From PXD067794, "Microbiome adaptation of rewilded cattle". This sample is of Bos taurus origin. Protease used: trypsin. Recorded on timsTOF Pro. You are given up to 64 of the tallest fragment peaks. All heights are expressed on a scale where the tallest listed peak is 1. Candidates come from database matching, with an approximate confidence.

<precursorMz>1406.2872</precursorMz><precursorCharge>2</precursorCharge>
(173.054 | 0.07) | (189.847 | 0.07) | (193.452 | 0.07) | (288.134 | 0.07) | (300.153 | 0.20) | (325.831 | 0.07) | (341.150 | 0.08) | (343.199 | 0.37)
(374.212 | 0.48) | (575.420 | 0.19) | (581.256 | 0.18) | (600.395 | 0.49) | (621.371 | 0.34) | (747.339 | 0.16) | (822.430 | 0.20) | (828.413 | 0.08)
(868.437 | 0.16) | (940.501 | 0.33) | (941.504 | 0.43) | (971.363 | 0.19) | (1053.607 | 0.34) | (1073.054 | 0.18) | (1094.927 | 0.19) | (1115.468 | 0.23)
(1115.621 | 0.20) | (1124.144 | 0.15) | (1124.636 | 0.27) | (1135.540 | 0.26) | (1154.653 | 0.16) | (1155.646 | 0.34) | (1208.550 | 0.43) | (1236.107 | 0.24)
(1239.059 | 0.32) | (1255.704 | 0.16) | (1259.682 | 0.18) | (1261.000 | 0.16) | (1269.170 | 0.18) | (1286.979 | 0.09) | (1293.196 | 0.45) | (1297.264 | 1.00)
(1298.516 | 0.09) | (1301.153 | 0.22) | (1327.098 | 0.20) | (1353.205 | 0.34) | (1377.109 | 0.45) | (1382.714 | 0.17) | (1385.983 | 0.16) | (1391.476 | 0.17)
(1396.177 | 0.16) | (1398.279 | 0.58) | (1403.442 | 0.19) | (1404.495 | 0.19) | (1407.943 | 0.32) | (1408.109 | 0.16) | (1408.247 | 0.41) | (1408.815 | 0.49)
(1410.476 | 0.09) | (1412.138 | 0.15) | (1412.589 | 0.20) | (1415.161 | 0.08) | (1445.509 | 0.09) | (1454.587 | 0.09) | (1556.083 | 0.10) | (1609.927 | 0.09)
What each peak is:
mz,ion
374.212,y3 +QAR
600.395,y5 +II
1293.196,y23++
940.501,b8
1053.607,b9 +L
1154.653,b10 +T
1255.704,b11 +T
1124.636,y10-H2O
Putative IDs: {"IIPENPYILTTPGFLSDIQVIIQAR": "fairly confident, 90%"}
PTMs: none
Elemental formula: C131H211N31O37
Bond coverage: 7 of 24
Measured neutral mass: 2810.560 Da